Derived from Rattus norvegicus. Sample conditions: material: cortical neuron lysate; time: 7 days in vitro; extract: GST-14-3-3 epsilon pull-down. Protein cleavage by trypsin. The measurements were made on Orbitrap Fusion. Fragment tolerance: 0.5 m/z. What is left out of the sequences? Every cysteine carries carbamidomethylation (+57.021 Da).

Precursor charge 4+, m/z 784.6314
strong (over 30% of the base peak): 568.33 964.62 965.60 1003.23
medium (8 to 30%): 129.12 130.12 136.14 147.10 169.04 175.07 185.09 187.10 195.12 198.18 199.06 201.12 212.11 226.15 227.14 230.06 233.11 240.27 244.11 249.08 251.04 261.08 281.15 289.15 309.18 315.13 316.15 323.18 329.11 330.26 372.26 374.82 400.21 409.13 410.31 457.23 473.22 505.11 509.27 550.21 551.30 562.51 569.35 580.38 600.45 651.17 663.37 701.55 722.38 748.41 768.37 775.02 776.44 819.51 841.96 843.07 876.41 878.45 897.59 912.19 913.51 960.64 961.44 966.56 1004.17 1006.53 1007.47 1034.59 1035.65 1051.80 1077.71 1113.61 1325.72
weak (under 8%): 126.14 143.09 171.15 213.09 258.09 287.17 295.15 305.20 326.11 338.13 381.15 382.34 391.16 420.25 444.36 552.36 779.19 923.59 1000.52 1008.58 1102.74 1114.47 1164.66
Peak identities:
- 175.07: y1
- 240.27: b5++
- 287.17: y2-NH3
- 374.82: b8++
- 410.31: b9++
- 580.38: b6
- 748.41: b8
- 776.44: y6
- 819.51: b9
- 841.96: y14++
- 913.51: y7
- 1000.52: y8
- 1003.23: y17++
- 1034.59: b11
- 1051.80: y18++
- 1113.61: y9
- 1114.47: y9 13C
- 1325.72: y11 or b14
Best match: GRPAPTPAASQPPPQPEMPDLSHLTEEER
ID confidence: 0.99
Also possible: n/a
Modified residues: none | Elemental formula: C134H211N39O46S | Explained intensity: 18% | Cleavages seen: 12 of 28 | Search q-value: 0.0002 | Protein match: Regulating synaptic membrane exocytosis protein 2 (Rims2, Q9JIS1) | Position in protein: 9-37 | Measured neutral mass: 3134.496 Da